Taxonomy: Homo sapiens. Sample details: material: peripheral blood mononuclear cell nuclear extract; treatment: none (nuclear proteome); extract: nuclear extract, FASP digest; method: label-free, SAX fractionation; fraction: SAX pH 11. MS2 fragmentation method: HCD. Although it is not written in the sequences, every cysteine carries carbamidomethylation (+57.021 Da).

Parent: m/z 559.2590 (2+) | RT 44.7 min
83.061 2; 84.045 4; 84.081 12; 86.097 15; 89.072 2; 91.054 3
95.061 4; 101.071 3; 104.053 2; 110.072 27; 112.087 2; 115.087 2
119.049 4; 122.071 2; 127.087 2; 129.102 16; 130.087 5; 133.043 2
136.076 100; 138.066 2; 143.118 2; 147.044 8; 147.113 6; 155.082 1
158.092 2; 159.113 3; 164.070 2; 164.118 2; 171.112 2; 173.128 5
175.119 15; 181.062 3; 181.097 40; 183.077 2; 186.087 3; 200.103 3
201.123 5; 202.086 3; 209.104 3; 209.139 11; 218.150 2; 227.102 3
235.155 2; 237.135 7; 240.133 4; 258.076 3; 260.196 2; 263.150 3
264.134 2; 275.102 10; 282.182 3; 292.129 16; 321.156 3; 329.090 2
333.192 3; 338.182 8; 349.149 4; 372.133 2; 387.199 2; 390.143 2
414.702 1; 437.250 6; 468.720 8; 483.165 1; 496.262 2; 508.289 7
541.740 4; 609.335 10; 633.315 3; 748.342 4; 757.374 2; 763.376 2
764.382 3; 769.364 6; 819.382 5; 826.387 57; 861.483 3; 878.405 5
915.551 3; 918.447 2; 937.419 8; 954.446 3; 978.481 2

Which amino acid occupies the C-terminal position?
It is arginine (R).

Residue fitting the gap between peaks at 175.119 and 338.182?
The gap is 163.063, which matches tyrosine (Y), residue mass 163.063.

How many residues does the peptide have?
A total of 9 residues.

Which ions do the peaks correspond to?
y(1)+: 175.119
y(2)+: 338.182
y(3)+: 437.250
y(4)+: 508.289
y(5)+: 609.335
y(6)+: 769.364
y(7)+: 826.387
y(8)+: 954.446
b(2)+: 292.129
b(3)+: 349.149
y(1)-NH3+: 158.092
y(8)-NH3+: 937.419
y(8)-H2O++: 468.720
b(2)-NH3+: 275.102
a(2)+: 264.134
a(3)+: 321.156
int AV-CO: 143.118
int AV: 171.112
int QG: 186.087
int GCTA: 390.143
immonium Q-NH3: 84.045
immonium Q: 101.071
immonium R-NH3: 112.087
immonium C(cam): 133.043
immonium Y: 136.076

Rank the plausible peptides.
YQGCTAVYR
Posterior probability: 99%

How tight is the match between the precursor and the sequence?
Calculated m/z 559.2584 implies an error of +1.1 ppm.

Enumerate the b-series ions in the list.
b2 and b3.

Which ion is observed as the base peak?
The signal at m/z 136.076 corresponds to immonium Y, namely the immonium ion of tyrosine.

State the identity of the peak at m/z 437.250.
m/z 437.250 is y(3)+: the last 3 residues (VYR), charge 1+.